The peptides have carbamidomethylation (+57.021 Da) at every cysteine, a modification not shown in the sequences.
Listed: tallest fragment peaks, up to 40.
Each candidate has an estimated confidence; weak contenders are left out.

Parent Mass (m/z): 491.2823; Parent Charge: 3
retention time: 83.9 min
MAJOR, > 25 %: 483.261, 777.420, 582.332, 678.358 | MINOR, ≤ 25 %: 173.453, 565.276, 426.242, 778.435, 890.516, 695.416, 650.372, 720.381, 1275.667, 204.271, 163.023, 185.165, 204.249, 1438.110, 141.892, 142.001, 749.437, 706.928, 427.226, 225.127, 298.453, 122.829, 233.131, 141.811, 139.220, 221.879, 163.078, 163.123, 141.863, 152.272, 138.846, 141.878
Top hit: NITPGVLPPDHAIK
P(correct): 0.70
Measured neutral mass: 1470.825 Da
Peak identities: {"426.242": "b4", "483.261": "b5", "582.332": "b6", "695.416": "b7", "890.516": "y8"}

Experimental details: In terms of species, the sample is from Homo sapiens. Recorded for this sample: strain: HEK293T; material: cells; extract: FLAG pull-down of PP7-tagged RNA. The proteins were cleaved with trypsin. The instrument in this experiment was Orbitrap Fusion; ions were fragmented by HCD.